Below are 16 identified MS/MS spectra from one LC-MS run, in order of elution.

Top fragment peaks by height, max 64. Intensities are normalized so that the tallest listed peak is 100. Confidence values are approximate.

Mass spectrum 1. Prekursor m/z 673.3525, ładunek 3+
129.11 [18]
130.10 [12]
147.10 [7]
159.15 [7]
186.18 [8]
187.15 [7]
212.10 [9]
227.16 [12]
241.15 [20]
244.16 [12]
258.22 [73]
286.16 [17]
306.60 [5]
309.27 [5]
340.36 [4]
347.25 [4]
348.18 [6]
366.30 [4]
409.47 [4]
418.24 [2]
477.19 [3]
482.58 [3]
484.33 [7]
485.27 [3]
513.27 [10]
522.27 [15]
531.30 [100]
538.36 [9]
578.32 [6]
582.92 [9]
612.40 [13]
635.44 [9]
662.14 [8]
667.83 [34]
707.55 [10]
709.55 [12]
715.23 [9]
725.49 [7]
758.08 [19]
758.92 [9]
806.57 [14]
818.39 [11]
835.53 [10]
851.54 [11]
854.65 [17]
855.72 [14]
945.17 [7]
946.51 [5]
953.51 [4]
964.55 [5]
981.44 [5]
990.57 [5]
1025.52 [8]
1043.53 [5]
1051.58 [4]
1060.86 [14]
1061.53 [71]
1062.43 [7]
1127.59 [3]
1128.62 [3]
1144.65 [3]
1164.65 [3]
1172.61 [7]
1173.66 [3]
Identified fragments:
- y1+, 147.10
- y3+, 348.18
- y4+, 477.19
- y10+, 1164.65
- y10++, 582.92
- b4+, 484.33
- b5+, 612.40
- b6+, 725.49
- b7+, 854.65
- b9+, 1025.52
- b9++, 513.27
- b10+, 1172.61
- b12++, 715.23
- a1+ or y1-H2O+, 129.11
- b4+ isotope, 485.27
- b10+ isotope, 1173.66
Candidates, best first: {"RAQQQLENGFKQLENSK": "secure, 99%"}

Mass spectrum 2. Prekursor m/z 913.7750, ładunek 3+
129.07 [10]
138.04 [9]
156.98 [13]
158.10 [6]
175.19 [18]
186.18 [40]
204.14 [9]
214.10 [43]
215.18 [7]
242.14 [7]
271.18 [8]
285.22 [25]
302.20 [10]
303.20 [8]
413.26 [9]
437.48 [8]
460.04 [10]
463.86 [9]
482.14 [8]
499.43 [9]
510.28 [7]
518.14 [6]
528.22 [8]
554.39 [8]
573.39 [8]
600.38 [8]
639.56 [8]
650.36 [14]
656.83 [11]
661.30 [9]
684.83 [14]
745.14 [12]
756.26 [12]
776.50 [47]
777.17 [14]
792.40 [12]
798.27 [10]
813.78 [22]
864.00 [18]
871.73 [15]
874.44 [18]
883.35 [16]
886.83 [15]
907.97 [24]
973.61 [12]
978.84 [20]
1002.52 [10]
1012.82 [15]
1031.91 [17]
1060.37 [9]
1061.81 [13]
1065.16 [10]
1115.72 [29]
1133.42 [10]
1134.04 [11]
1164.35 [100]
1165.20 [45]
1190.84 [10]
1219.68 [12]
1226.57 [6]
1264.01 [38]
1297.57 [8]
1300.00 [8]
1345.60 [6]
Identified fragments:
- y1+, 175.19
- y5+, 573.39
- y8+, 874.44
- y9+, 1002.52
- y19++, 1031.91
- y21++, 1115.72
- y22++, 1164.35
- y22+++, 776.50
- y24++, 1264.01
- b2+, 214.10
- b3+, 285.22
- b4+, 413.26
- b5+, 510.28
- a2+, 186.18
- a7+, 650.36
- b13++ or b7-NH3+, 661.30
- precursor-H2O+++, 907.97
Candidates, best first: {"NVAQPPASSQGRQEAESQPCTSTLPR": "probable, 90%"}

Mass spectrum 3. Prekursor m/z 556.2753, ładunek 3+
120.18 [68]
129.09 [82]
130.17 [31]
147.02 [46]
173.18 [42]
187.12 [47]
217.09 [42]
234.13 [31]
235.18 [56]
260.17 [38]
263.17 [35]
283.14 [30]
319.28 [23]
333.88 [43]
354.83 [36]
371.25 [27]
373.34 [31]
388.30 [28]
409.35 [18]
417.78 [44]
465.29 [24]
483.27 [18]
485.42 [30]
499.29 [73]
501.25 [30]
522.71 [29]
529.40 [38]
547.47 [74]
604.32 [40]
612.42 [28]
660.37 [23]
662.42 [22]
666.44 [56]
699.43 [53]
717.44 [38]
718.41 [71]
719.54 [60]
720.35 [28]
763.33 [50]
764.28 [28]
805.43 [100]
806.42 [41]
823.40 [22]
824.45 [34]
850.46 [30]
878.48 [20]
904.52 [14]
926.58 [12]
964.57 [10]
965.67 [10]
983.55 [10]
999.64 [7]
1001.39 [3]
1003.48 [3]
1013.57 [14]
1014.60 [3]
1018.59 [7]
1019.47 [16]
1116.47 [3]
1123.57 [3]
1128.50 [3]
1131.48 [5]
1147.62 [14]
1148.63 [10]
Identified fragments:
- y1+, 147.02
- y2+, 260.17
- y3+, 388.30
- y4+, 501.25
- y5+, 604.32
- y6+, 718.41
- y7+, 805.43
- y8+, 904.52
- y9+, 1018.59
- y10+, 1147.62
- b2+, 263.17
- b6+, 763.33
- y1-H2O+, 129.09
- y3-NH3+, 371.25
- y4-H2O+, 483.27
- a2+, 235.18
- imm. F, 120.18
- b6+ isotope, 764.28
- y7+ isotope, 806.42
- y10+ isotope, 1148.63
Candidates, best first: {"FDEKENVSNCIQLK": "probable, 90%"}

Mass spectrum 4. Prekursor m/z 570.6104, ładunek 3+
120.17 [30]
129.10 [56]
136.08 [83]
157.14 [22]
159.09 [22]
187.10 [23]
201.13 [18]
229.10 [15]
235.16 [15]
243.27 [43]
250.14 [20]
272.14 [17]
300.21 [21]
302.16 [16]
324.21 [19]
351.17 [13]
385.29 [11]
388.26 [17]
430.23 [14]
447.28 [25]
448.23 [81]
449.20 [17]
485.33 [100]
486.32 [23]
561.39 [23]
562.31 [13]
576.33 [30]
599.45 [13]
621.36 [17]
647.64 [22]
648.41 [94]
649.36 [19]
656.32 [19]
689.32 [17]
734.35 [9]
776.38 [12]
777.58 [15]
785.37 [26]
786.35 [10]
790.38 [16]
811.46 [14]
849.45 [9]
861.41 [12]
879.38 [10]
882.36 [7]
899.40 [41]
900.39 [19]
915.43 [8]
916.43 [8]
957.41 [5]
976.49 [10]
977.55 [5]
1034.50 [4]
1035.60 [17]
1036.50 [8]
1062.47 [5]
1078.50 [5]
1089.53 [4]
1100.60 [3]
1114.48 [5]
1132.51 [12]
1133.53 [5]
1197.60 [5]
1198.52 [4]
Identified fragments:
- y2+, 250.14
- y3+, 351.17
- y4+, 448.23
- y5+, 561.39
- y6+, 648.41
- y7+, 811.46
- y13++, 777.58
- b2+, 157.14
- b3+, 272.14
- b6+, 656.32
- b7+, 785.37
- b8+, 899.40
- b9+, 1062.47
- y4-H2O+, 430.23
- y10-H2O++, 576.33
- b8-NH3+, 882.36
- b10-NH3+, 1132.51
- a9+, 1034.50
- a2+ or y1-H2O+, 129.10
- imm. Y, 136.08
- y4+ isotope, 449.20
- y6+ isotope, 649.36
- b7+ isotope, 786.35
- b8+ isotope, 900.39
- b10-NH3+ isotope, 1133.53
Candidates, best first: {"GVDRIDENYSLPTCK": "probable, 90%"}

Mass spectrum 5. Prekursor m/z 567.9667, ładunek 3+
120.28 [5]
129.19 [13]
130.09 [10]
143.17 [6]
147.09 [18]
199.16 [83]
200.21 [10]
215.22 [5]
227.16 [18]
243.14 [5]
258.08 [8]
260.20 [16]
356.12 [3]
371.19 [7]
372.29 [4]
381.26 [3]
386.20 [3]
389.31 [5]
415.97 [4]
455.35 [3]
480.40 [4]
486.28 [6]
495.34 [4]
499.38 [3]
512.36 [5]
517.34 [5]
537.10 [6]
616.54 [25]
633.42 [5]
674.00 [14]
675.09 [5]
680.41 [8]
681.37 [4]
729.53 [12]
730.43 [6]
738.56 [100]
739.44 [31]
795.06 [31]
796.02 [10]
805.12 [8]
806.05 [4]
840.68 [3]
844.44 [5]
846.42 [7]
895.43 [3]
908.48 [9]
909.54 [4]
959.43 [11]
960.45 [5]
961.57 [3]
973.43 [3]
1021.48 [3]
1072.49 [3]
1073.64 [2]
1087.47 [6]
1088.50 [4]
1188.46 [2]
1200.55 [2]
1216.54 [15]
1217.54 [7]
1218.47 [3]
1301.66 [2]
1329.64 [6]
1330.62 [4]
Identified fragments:
- y1+, 147.09
- y2+, 260.20
- y3+, 389.31
- y4+, 517.34
- y6+, 729.53
- y11++, 616.54
- y12++, 674.00
- y13++, 738.56
- y14++, 795.06
- b2+, 227.16
- b3+, 356.12
- b8+, 844.44
- b9+, 973.43
- b10+, 1072.49
- y1-H2O+, 129.19
- y2-NH3+, 243.14
- y4-H2O+, 499.38
- a2+, 199.16
- y6+ isotope, 730.43
- b10+ isotope, 1073.64
Candidates, best first: {"LIEDGRGCEVIQEIK": "probable, 90%"}

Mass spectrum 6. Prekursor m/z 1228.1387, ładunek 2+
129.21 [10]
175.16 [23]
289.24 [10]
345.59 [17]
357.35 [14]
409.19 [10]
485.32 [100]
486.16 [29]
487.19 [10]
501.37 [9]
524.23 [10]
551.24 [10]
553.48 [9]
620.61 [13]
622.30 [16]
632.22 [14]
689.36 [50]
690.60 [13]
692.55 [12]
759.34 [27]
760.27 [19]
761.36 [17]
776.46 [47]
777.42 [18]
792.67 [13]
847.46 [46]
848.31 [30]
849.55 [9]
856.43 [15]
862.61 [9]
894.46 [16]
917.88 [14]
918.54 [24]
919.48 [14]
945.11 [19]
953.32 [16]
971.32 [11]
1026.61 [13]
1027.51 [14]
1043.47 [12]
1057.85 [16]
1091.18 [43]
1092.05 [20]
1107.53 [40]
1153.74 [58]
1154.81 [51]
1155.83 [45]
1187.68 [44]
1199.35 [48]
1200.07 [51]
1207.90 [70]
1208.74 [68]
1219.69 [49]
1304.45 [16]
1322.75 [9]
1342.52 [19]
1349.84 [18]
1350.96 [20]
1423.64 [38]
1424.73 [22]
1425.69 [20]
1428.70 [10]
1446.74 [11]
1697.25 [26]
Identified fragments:
- y4+, 551.24
- y5+, 622.30
- y6+, 759.34
- y10+, 1219.69
- y16++, 918.54
- b10+, 1107.53
- b12+, 1349.84
- b13+, 1446.74
- b14++, 792.67
- b18++, 1026.61
- b19++, 1091.18
- b7-H2O+, 776.46
- b13-H2O+, 1428.70
Candidates, best first: {"HRLVNACLAEELPHIHAFEQK": "probable, 90%"}

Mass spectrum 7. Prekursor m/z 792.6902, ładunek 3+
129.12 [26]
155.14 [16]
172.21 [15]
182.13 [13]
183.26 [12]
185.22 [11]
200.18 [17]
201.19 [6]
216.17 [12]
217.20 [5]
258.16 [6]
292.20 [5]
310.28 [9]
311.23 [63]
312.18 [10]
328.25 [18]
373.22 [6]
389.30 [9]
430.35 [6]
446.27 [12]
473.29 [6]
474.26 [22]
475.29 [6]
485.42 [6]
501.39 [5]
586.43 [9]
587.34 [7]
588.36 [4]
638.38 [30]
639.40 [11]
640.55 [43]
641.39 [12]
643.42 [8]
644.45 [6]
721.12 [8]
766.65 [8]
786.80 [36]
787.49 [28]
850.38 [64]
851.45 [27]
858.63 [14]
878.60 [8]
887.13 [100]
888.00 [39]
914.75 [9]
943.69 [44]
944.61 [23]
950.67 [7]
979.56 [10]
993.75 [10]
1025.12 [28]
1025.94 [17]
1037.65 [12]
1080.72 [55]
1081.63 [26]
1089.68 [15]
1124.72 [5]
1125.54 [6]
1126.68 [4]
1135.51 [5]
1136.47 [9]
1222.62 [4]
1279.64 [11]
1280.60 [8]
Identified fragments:
- y1+, 182.13
- y3+, 501.39
- y4+, 638.38
- y6+, 850.38
- y8+, 1125.54
- y9+, 1222.62
- y10+, 1279.64
- y10++, 640.55
- y14++, 858.63
- y15++, 887.13
- y16++, 943.69
- y17++, 1025.12
- y19++, 1124.72
- b2+, 200.18
- b3+, 328.25
- b3-H2O+, 310.28
- b3-NH3+, 311.23
- b4-H2O+, 473.29
- b4-NH3+, 474.26
- b5-H2O+, 586.43
- b6-H2O+, 643.42
- b11-H2O+, 1136.47
- a2+, 172.21
- precursor-H2O+++, 786.80
- b4-NH3+ isotope, 475.29
- y4+ isotope, 639.40
- y6+ isotope, 851.45
- y8+ isotope, 1126.68
- y10+ isotope, 1280.60
Candidates, best first: {"QAQYLGMSCDGPFKPDHYRY": "probable, 90%"}

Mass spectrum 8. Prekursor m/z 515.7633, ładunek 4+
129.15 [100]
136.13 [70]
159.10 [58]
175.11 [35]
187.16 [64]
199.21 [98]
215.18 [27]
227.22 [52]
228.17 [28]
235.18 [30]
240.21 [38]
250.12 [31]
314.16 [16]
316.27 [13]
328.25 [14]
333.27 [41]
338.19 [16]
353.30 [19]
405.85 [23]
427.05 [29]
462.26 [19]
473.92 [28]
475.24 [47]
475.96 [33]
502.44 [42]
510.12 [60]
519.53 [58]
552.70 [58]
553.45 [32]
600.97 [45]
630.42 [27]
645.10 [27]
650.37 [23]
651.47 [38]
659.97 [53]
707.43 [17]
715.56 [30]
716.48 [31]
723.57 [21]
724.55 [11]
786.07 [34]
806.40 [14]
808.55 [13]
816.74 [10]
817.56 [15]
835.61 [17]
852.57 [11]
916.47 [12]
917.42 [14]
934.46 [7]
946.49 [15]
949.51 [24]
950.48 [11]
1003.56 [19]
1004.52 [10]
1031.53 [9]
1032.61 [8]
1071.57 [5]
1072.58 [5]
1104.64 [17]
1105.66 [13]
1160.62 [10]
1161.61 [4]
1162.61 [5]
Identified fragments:
- y2+, 333.27
- y3+, 462.26
- y6+, 806.40
- y7+, 934.46
- y8+, 1071.57
- y12++, 786.07
- y13++, 835.61
- y1-H2O+, 129.15
- y2-NH3+, 316.27
- y7-H2O+, 916.47
- y7-NH3+ or y14++, 917.42
- imm. Y, 136.13
- imm. W, 159.10
Candidates, best first: {"LNYVKEELHQLQCEWK": "probable, 90%"}

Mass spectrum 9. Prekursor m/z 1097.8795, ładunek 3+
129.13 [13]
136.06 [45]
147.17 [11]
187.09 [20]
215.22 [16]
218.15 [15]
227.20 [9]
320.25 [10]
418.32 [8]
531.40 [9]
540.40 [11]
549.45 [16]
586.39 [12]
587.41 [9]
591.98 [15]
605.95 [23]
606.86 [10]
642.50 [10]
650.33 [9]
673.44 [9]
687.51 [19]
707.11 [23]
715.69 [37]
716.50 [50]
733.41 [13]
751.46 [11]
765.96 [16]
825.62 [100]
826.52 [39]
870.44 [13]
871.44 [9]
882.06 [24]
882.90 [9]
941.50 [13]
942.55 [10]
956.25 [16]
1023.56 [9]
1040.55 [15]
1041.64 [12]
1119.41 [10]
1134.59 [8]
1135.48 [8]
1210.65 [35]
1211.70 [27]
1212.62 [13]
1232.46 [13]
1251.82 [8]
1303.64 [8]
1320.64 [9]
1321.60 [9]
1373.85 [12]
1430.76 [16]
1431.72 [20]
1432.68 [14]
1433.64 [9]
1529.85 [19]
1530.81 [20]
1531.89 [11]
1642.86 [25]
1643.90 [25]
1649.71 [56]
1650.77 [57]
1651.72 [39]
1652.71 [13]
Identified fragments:
- y1+, 147.17
- y2+, 218.15
- y4+, 418.32
- y5+, 531.40
- y7+, 733.41
- y8+, 870.44
- y10+, 1134.59
- y12+, 1320.64
- y15+, 1649.71
- y15++, 825.62
- y16++, 882.06
- y21+++, 751.46
- b2+, 215.22
- b6+, 642.50
- b9+, 941.50
- b10+, 1040.55
- b11++, 549.45
- b12+, 1210.65
- b12++, 605.95
- b13+, 1373.85
- b13++, 687.51
- b14+, 1430.76
- b14++, 715.69
- b15+, 1529.85
- b16+, 1642.86
- y1-H2O+, 129.13
- y12-NH3+, 1303.64
- b10-NH3+, 1023.56
- a2+ or b4++, 187.09
- imm. Y, 136.06
- y8+ isotope, 871.44
- y12+ isotope, 1321.60
- b16+ isotope, 1643.90
- y15+ isotope, 1650.77
Candidates, best first: {"TLSALRSPDVGLYGVIPECGETYHSDLAEAK": "probable, 90%"}

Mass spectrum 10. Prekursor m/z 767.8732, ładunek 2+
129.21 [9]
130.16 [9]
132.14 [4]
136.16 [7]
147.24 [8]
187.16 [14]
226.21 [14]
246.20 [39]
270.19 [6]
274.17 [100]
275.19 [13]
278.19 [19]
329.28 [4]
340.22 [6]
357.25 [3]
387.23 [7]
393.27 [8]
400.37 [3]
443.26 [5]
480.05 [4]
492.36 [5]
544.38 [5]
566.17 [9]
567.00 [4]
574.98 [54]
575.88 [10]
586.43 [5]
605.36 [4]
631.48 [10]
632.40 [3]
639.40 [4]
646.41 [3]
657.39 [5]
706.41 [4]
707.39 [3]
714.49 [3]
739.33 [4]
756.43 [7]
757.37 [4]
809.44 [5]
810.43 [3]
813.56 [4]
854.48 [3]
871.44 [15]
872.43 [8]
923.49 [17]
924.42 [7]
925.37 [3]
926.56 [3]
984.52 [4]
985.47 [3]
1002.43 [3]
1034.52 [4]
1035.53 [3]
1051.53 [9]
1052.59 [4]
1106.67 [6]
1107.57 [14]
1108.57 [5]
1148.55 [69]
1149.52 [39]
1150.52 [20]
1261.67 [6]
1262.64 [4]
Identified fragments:
- y1+, 147.24
- y2+, 278.19
- y3+, 393.27
- y4+, 492.36
- y5+, 605.36
- y6+, 706.41
- y7+, 809.44
- y8+, 923.49
- y9+, 1051.53
- y10+, 1148.55
- y10++, 574.98
- y11+, 1261.67
- y11++, 631.48
- b2+, 274.17
- b3+, 387.23
- y1-H2O+, 129.21
- y1-NH3+, 130.16
- y9-NH3+, 1034.52
- a2+, 246.20
- y7+ isotope, 810.43
- y8+ isotope, 924.42
- y9-NH3+ isotope, 1035.53
- y9+ isotope, 1052.59
- y10+ isotope, 1149.52
- y11+ isotope, 1262.64
Candidates, best first: {"SWLPQNCTLVDMK": "probable, 90%"}

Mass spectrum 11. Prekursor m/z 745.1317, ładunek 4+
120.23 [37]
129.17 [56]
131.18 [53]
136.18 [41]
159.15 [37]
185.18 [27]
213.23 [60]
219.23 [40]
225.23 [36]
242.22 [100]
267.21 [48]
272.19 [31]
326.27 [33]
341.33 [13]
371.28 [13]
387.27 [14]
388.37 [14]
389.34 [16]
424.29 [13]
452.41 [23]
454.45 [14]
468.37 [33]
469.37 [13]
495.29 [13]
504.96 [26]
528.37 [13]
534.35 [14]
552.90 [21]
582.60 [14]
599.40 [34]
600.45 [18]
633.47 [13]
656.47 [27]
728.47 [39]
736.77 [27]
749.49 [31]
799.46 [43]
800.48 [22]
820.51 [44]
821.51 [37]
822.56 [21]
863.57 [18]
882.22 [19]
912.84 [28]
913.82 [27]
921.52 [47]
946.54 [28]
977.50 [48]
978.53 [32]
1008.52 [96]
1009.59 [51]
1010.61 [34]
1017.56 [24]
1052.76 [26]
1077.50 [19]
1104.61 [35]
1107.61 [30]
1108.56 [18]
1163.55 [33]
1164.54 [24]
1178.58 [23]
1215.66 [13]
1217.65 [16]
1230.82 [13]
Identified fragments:
- y6+, 749.49
- y7+, 820.51
- y8+, 921.52
- y9+, 1008.52
- y9++, 504.96
- y10+, 1107.61
- y11+, 1178.58
- y16++, 882.22
- y19++, 1052.76
- y22++, 1230.82
- y24+++, 912.84
- b2+, 242.22
- b3+, 389.34
- b10+, 1215.66
- y1-H2O+, 129.17
- b3-H2O+ or y3-NH3+, 371.28
- imm. F, 120.23
- y9+ isotope, 1009.59
- y10+ isotope, 1108.56
Candidates, best first: {"LQFEEQVNNIKPDIMAVSTACEEIKK": "probable, 90%"}

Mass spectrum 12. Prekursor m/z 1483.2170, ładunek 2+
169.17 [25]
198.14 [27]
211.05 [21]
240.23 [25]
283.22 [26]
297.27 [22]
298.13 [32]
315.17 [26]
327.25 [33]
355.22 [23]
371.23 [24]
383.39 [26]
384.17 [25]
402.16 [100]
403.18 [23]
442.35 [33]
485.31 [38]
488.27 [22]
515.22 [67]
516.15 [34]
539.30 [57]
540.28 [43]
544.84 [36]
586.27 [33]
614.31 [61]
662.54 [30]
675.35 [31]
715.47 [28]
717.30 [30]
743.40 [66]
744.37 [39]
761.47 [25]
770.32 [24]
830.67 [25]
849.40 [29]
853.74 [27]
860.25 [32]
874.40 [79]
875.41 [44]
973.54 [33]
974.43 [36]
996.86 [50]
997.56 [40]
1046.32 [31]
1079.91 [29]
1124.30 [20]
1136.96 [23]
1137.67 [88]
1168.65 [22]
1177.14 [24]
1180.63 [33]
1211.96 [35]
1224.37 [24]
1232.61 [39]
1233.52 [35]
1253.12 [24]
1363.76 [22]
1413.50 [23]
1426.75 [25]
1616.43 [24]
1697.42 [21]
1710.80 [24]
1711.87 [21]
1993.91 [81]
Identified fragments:
- y4+, 442.35
- y5+, 539.30
- y15+, 1710.80
- y18++, 996.86
- b5+, 402.16
- b6+, 515.22
- b7+, 614.31
- b8+, 743.40
- b9+, 874.40
- b10+, 973.54
- y3-H2O+, 327.25
- a8+, 715.47
- b5+ isotope, 403.18
- b8+ isotope, 744.37
- b9+ isotope, 875.41
- y15+ isotope, 1711.87
Candidates, best first: {"SGDAAIVEMVPGKPMCVESFSQYPPLGR": "probable, 90%"}

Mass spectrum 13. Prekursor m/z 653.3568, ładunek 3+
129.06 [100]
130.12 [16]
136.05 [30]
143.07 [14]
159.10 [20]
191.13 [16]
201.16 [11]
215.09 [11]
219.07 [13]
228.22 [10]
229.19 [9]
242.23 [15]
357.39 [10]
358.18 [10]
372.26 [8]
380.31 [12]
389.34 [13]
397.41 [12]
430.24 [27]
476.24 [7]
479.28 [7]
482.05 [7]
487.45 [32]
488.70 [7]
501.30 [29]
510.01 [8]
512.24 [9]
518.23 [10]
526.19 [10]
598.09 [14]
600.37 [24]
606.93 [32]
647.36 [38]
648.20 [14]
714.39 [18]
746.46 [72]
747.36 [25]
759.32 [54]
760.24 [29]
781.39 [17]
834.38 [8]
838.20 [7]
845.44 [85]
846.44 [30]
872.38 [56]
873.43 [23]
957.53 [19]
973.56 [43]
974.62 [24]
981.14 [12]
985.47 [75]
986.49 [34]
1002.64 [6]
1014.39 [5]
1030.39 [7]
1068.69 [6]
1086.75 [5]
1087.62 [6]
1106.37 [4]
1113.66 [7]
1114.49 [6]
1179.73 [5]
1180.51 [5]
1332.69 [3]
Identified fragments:
- y3+, 389.34
- y4+, 518.23
- y5+, 647.36
- y6+, 746.46
- y7+, 845.44
- y8+, 973.56
- y8++, 487.45
- y9+, 1086.75
- y10++, 600.37
- b7+, 759.32
- b7++, 380.31
- b8+, 872.38
- b9+, 985.47
- b10+, 1113.66
- b11++, 606.93
- y9-H2O+, 1068.69
- b5-NH3+, 512.24
- a1+, 129.06
- a4+, 430.24
- y3-NH3+ or b10+++, 372.26
- y5+ isotope, 648.20
- y6+ isotope, 747.36
- b7+ isotope, 760.24
- y7+ isotope, 846.44
- b8+ isotope, 873.43
- y8+ isotope, 974.62
- b9+ isotope, 986.49
Candidates, best first: {"REATADDLIKVVEELTR": "secure, 99%"}

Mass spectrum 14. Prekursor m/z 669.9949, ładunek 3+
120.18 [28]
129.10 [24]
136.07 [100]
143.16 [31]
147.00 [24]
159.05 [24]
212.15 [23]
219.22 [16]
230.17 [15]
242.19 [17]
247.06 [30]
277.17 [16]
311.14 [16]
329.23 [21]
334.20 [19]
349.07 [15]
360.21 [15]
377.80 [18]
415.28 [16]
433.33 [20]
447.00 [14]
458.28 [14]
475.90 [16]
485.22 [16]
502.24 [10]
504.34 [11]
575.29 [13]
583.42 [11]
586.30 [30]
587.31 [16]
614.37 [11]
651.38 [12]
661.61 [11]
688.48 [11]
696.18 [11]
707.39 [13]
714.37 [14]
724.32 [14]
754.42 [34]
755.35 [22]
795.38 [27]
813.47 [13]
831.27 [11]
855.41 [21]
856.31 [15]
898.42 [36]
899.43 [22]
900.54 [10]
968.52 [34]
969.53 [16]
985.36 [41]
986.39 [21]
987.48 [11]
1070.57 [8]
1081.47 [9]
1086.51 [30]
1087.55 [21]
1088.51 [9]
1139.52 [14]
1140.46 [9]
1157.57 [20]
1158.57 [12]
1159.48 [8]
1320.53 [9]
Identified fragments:
- y1+, 147.00
- y6+, 724.32
- y7+, 795.38
- y8+, 898.42
- y9+, 985.36
- y10+, 1086.51
- y11+, 1157.57
- y12+, 1320.53
- b2+, 143.16
- b3+, 230.17
- b4+, 329.23
- b6+, 575.29
- b7+, 688.48
- y1-H2O+, 129.10
- y6-NH3+, 707.39
- y11-H2O+, 1139.52
- b3-H2O+, 212.15
- b4-H2O+, 311.14
- b5-H2O+, 458.28
- y18++ or y9-NH3+, 968.52
- imm. F, 120.18
- imm. Y, 136.07
- y8+ isotope, 899.43
- y9+ isotope, 986.39
- y10+ isotope, 1087.55
- y11-H2O+ isotope, 1140.46
- y11+ isotope, 1158.57
Candidates, best first: {"AASVFVLYATSCANNFAMK": "probable, 90%"}

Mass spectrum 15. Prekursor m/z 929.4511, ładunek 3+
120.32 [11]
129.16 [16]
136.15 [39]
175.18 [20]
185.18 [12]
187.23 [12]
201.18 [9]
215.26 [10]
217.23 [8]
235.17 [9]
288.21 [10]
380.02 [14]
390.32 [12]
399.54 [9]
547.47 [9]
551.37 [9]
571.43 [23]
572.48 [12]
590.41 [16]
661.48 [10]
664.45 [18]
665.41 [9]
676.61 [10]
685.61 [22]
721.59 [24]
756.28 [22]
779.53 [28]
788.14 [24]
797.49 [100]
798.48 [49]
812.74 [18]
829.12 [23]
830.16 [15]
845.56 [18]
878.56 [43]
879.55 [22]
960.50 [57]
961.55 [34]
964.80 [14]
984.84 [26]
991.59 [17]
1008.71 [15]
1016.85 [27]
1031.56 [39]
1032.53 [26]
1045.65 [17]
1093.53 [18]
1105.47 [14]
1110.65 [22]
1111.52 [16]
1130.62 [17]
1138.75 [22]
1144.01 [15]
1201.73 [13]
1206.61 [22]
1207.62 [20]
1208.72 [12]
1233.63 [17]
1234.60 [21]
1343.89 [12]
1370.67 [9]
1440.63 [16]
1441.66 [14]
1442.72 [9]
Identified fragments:
- y1+, 175.18
- y5+, 571.43
- y7+, 797.49
- y8+, 960.50
- y9+, 1031.56
- y10+, 1130.62
- y11+, 1233.63
- b9+, 1093.53
- b9++, 547.47
- b10+, 1206.61
- b11++, 685.61
- b12+, 1440.63
- b14++, 829.12
- b15++, 878.56
- imm. Y, 136.15
- y7+ isotope, 798.48
- y8+ isotope, 961.55
- y9+ isotope, 1032.53
- b10+ isotope, 1207.62
- b12+ isotope, 1441.66
Candidates, best first: {"ATWNDRFSDIYALCVAYPEPLGER": "probable, 90%"}

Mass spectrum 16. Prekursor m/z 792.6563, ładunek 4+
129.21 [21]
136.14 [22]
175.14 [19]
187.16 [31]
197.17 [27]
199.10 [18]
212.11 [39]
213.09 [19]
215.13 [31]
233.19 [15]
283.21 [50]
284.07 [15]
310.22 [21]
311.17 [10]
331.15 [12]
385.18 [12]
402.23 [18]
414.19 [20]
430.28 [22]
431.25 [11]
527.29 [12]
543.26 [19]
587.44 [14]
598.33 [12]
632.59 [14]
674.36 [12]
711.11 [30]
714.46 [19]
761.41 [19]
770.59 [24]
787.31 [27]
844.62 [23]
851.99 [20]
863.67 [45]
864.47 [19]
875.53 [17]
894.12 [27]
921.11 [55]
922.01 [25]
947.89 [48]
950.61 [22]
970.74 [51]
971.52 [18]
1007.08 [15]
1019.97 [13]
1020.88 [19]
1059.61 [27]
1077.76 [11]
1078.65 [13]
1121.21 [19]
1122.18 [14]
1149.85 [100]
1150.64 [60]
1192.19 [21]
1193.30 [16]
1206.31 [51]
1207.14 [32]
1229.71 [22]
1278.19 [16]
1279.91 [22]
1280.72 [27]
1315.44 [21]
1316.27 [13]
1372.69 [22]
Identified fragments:
- y1+, 175.14
- y2+, 331.15
- y6+, 761.41
- y10++, 632.59
- y12++, 770.59
- y13++, 863.67
- y14++, 921.11
- y15++, 970.74
- y16++, 1019.97
- y17++, 1077.76
- y18++, 1121.21
- y19++, 1149.85
- y20++, 1206.31
- y21++, 1279.91
- y22++, 1315.44
- y24+++, 947.89
- b2+, 215.13
- b2-H2O+, 197.17
- b3-H2O+, 310.22
- a2+, 187.16
- imm. Y, 136.14
Candidates, best first: {"ITIPNAFLGSDVVDWLYHHVEGFPERR": "secure, 99%"}

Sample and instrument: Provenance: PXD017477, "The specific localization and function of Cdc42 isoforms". Sample origin: Homo sapiens. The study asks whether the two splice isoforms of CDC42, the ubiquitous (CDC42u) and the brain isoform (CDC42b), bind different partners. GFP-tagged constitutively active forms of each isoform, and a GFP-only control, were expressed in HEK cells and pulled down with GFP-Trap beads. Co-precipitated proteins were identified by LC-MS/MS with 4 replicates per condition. Sample conditions: strain: HEK; material: cell lysate; extract: GFP-Trap immunoprecipitation, on-bead trypsin/LysC digest; time: 2 days after transfection. Protein cleavage by trypsin. The instrument in this experiment was Orbitrap Fusion; ions were fragmented by HCD. The fragment scans are low resolution (about ±0.5 m/z).